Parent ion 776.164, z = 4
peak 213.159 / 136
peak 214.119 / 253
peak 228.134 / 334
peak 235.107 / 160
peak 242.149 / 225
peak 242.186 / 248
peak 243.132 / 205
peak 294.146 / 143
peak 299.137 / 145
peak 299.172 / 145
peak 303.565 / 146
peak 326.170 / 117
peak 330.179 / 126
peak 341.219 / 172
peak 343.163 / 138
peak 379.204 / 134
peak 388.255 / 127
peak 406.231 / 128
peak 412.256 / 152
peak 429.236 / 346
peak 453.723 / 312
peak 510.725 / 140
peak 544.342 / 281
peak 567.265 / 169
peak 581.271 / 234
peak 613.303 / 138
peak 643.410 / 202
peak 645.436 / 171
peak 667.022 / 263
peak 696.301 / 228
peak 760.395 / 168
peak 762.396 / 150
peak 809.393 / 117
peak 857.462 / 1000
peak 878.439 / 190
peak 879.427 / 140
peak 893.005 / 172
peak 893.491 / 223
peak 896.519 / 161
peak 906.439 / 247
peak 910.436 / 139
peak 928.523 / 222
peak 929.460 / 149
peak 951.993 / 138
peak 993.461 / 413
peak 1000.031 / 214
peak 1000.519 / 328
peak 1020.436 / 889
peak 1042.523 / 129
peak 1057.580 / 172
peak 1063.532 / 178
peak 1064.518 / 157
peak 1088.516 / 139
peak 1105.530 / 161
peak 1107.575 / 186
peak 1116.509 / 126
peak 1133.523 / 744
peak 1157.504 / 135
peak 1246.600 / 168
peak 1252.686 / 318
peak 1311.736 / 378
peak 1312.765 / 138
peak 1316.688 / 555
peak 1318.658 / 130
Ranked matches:
- IHQSFYDELLAGGILKPLISPIDGMVM[Oxidation]K (75%)
- IHQSFYDELLAGGILKPLISPIDGM[Oxidation]VMK (10%)
Too few site-determining ions to place the modification firmly.
Protein match: Renalase, FAD dependent amine oxidase (RNLS, A0AAA9T0V9); Protein positions: 72-99; Protein's organism: Bos taurus
Explained peaks, assuming the first: 294.146 y2+ +M[Oxidation]K | 581.271 y5+ +GMV | 696.301 y6+ +D | 809.393 y7+ +I | 906.439 y8+ +P | 453.723 y8++ | 993.461 y9+ +S | 1316.688 y12+ +PLI | 893.005 y17++ | 928.523 y18++ +A | 379.204 b3+ +IHQ | 613.303 b5+ +SF | 1020.436 b8+ +YDE | 510.725 b8++ | 1133.523 b9+ +L | 567.265 b9++ | 1246.600 b10+ +L | 893.491 b16++ | 896.519 y18-CH4SO++ | 1116.509 b9-NH3+ | 1252.686 b23-NH3++ | 1105.530 a9+ | 228.134 internal GGI | 242.149 internal LAG | 299.172 internal LAGG | 326.170 internal PID | 341.219 internal GGIL

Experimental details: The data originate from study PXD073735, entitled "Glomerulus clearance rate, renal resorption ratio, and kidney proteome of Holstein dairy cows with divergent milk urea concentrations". Sample species: Bos taurus. Protease used: trypsin. Mass spectrometer: Q Exactive HF.